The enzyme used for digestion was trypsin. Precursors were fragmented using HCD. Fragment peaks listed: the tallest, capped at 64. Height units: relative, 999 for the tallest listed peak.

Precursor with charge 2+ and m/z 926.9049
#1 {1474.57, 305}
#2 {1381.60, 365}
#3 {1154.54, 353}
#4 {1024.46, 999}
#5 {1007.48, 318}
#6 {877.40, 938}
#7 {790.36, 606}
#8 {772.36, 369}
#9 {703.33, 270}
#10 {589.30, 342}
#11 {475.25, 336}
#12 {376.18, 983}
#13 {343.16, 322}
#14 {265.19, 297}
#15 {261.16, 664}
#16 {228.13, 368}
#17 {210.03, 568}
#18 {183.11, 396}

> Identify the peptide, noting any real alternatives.
LNDENNEFSSNNVDNK
Confidence: very high, 99%

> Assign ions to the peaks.
- 228.13: b2
- 261.16: y2
- 343.16: b3
- 376.18: y3
- 475.25: y4
- 589.30: y5
- 703.33: y6
- 772.36: y7-H2O
- 790.36: y7
- 877.40: y8
- 1024.46: y9
- 1381.60: y12

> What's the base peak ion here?
That peak, m/z 1024.46, is y9: the last 9 residues (FSSNNVDNK), charge 1+.